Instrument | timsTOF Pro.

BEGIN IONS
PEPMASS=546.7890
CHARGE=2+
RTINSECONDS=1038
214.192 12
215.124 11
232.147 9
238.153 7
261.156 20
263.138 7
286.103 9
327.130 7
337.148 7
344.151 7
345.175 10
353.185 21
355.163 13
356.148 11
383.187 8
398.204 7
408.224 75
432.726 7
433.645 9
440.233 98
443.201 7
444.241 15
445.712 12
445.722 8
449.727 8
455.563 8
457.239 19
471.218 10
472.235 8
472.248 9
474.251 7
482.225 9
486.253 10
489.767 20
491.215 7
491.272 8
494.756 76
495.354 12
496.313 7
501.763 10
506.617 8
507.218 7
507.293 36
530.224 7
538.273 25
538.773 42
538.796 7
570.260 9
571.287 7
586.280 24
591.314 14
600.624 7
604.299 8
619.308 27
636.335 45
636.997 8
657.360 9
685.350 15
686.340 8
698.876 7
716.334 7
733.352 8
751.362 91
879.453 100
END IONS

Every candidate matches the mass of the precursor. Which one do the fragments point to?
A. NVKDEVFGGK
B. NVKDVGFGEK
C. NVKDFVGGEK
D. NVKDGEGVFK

A, namely NVKDEVFGGK.

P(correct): 0.99
What each peak is: 261.16 (y3) | 408.22 (y4) | 507.29 (y5) | 636.34 (y6) | 751.36 (y7) | 879.45 (y8) | 440.23 (y8^2+) | 489.77 (y9^2+) | 457.24 (b4) | 586.28 (b5) | 685.35 (b6) | 619.31 (y6-17) | 733.35 (y7-18) | 657.36 (a6) | 538.27 (precursor-17^2+) | 491.22 (int DEVF)